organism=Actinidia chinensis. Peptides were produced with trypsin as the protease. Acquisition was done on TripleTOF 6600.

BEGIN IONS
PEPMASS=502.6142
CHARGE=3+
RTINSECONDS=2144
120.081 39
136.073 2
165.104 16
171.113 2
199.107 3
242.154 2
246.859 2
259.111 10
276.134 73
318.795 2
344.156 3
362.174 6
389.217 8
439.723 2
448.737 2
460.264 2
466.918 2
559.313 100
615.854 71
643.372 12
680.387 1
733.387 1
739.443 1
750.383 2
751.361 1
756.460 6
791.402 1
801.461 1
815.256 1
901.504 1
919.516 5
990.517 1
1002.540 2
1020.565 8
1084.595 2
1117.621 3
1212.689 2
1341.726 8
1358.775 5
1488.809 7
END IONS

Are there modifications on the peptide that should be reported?
No reportable modification.

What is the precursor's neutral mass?
1504.821 Da, found by subtracting 1.00728 from the m/z and multiplying the difference by 3.

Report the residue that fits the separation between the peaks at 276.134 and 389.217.
Measured gap 113.083 versus residue mass 113.084: a match to leucine or isoleucine (L/I).

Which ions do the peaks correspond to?
y(5) (643.372) | y(6) +L (756.460) | y(7) +Y (919.516) | y(7)++ (460.264) | y(8) +T (1020.565) | y(9) +P (1117.621) | y(9)++ (559.313) | y(10)++ +I (615.854) | y(11) +Q (1358.775) | b(2) +FQ (276.134) | b(3) +I (389.217) | b(6) +PTY (750.383) | y(8)-H2O (1002.540) | y(10)-H2O (1212.689) | b(2)-NH3 (259.111) | b(11)-H2O (1341.726) | internal LG (171.113) | internal PT (199.107) | internal PTY (362.174) | Imm-F (120.081) | Imm-Y (136.073)

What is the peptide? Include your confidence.
FQIPTYLGRPWK (confidence 0.99)

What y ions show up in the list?
y5, y6, y7, y8, y9, y10 and y11.